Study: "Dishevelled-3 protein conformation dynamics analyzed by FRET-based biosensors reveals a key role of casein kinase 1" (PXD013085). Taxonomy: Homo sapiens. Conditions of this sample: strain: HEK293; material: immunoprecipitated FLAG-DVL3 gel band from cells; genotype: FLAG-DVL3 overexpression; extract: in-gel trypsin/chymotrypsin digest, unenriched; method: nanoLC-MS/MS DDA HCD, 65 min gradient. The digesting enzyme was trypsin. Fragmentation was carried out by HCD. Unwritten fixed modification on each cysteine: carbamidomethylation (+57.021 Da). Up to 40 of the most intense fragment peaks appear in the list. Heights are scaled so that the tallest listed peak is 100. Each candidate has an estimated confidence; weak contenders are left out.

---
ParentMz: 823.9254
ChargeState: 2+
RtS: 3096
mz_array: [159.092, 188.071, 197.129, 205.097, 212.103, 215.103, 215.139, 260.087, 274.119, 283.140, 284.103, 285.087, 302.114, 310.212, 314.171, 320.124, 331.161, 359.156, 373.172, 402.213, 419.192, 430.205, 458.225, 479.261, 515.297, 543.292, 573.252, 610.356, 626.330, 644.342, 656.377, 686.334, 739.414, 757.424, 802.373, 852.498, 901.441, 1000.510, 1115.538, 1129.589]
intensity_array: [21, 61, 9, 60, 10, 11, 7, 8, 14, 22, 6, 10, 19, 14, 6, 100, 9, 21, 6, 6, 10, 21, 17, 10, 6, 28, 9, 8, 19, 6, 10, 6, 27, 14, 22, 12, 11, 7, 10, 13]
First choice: ITIPNAFIGSDVVDW - low, 50%; alternatively ITIPNAFLGSDVVDW - low, 50%
Labelled peaks (first sequence):
* 159.092 = imm. W
* 197.129 = b2-H2O
* 205.097 = y1
* 212.103 = PN internal
* 215.103 = DV internal
* 215.139 = b2
* 260.087 = GSD internal
* 283.140 = PNA internal
* 302.114 = y2-H2O
* 310.212 = b3-H2O
* 314.171 = DVV internal
* 320.124 = y2
* 359.156 = GSDV internal
* 373.172 = IGSD internal
* 419.192 = y3
* 430.205 = PNAF internal
* 543.292 = PNAFI internal
* 610.356 = b6
* 739.414 = b7-H2O
* 757.424 = b7
* 852.498 = b8-H2O
* 1129.589 = b11